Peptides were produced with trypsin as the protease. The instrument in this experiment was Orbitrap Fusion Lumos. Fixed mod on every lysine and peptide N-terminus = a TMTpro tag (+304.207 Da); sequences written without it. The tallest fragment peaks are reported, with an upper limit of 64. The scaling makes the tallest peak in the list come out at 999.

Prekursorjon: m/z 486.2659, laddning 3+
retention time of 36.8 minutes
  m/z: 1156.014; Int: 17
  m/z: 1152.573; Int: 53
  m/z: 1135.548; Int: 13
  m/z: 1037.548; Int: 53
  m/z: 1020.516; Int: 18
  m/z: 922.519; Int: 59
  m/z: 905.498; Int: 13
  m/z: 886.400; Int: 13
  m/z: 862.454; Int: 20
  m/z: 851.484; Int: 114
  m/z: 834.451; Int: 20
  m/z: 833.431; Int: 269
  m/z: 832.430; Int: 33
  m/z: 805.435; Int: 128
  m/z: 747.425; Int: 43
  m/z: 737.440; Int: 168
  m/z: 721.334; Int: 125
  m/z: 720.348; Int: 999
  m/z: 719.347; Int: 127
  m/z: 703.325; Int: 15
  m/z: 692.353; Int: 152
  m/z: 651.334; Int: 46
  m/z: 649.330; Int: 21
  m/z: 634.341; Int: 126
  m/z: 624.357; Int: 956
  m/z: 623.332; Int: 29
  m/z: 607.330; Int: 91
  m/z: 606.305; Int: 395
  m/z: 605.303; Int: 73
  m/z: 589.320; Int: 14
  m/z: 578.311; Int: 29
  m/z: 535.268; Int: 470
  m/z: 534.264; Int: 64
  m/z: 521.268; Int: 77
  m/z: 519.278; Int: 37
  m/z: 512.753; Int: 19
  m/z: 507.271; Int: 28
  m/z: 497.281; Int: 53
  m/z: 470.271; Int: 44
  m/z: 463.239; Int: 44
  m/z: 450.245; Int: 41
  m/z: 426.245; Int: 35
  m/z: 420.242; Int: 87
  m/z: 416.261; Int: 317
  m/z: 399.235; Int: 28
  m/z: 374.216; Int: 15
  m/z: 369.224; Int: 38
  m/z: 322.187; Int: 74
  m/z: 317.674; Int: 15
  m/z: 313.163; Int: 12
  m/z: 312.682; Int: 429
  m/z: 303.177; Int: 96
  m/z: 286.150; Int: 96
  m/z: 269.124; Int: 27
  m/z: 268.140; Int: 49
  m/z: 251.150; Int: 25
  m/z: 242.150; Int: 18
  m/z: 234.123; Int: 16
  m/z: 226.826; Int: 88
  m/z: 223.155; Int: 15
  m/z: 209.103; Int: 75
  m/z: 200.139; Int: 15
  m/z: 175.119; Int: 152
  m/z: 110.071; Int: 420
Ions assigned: y(1) +R at 175.119 | y(2) +Q at 303.177 | y(3) +I at 416.261 | y(5) +HA at 624.357 | y(5)²⁺ at 312.682 | y(6) +I at 737.440 | y(6)²⁺ at 369.224 | y(7) +N at 851.484 | y(7)²⁺ at 426.245 | y(8) +A at 922.519 | y(9) +D at 1037.548 | y(9)²⁺ at 519.278 | b(1) +D at 420.242 | b(2) +D at 535.268 | b(3) +A at 606.305 | b(4) +N at 720.348 | b(5) +I at 833.431 | b(7)²⁺ +HA at 521.268 | y(2)-NH3 at 286.150 | y(3)-NH3 at 399.235 | y(4)-NH3 at 470.271 | y(5)-NH3 at 607.330 | y(7)-NH3 at 834.451 | y(8)-NH3 at 905.498 | y(9)-NH3 at 1020.516 | b(4)-NH3 at 703.325 | b(7)-NH3²⁺ at 512.753 | a(2) at 507.271 | a(3) at 578.311 | a(4) at 692.353 | a(5) at 805.435 | int. HA at 209.103 | int. IH-CO at 223.155 | int. IQ at 242.150 | int. IH at 251.150 | int. IHA at 322.187 | int. HAIQ at 450.245 | Imm-H at 110.071
Peptide: DDANIHAIQR
Confidence in the match: secure
Modified residues: only the fixed ones
Formula: C55[13C]7H102N18[15N]2O20
Mass error: +0.3 ppm
Intensity explained: 84%
Backbone bonds with an ion: 8 of 9
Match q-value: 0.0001
Order not fixed by the main ion series: H6-A7